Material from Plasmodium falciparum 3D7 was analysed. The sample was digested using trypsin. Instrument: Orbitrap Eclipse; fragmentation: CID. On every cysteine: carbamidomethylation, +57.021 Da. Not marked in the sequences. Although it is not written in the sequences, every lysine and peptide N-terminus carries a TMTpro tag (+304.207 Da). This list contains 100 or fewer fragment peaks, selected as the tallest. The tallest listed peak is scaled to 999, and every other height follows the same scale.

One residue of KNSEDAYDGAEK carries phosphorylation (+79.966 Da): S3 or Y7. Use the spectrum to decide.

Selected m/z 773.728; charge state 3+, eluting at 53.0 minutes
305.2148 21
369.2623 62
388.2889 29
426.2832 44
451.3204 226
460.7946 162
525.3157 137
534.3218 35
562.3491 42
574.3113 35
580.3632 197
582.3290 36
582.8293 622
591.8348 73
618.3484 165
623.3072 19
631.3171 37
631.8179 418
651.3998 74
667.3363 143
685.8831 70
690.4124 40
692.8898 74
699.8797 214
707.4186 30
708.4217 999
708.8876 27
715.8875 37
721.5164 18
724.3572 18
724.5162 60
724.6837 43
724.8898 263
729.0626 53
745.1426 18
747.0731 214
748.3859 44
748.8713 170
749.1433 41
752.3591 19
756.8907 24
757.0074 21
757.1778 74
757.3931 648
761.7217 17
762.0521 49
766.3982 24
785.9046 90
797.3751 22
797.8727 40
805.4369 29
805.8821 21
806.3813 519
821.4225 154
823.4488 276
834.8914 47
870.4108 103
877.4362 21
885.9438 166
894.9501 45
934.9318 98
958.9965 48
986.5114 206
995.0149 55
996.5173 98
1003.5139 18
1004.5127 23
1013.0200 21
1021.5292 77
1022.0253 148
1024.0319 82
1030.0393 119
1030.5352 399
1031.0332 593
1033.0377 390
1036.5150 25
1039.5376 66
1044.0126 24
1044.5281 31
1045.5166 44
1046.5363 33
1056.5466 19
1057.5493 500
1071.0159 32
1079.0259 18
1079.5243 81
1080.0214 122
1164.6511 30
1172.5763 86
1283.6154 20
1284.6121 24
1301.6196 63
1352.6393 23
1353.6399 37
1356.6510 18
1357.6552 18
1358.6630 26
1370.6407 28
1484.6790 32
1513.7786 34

Assigned site S3: KNS(+79.97)EDAYDGAEK. Ion evidence (b5²⁺ at 631.8179, y6 at 986.5114 and y7 at 1057.5493) fits S3, not Y7.

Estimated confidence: 99%
Fragment ions: cleaved tag (305.2148); b1²⁺ (369.2623); b2²⁺ (426.2832); y1 (451.3204); b3-H3PO4²⁺ (460.7946); b4-H3PO4²⁺ (525.3157); y2-H2O (562.3491); y2 (580.3632); b5-H3PO4²⁺ (582.8293); b6-H3PO4²⁺ (618.3484); b5-NH3²⁺ (623.3072); b5²⁺ (631.8179); y3 (651.3998); b6²⁺ (667.3363); y4-H2O (690.4124); b7-H3PO4²⁺ (699.8797); y4 (708.4217); b7²⁺ (748.8713); b8-H3PO4²⁺ (757.3931); b9-H3PO4²⁺ (785.9046); b8-H2O²⁺ (797.3751); b8-NH3²⁺ (797.8727); y5-H2O (805.4369); b8²⁺ (806.3813); b10-H3PO4²⁺ (821.4225); y5 (823.4488); b9²⁺ (834.8914); b10²⁺ (870.4108); b11-H3PO4²⁺ (885.9438); b11²⁺ (934.9318); y6 (986.5114); y7-H2O (1039.5376); y7 (1057.5493); b5-H3PO4 (1164.6511); y8 (1172.5763); y9-H2O (1283.6154); y9-H2O iso1 (1284.6121); y9 (1301.6196); y10-H3PO4 (1370.6407); y11-H3PO4 (1484.6790); b8-H3PO4 (1513.7786)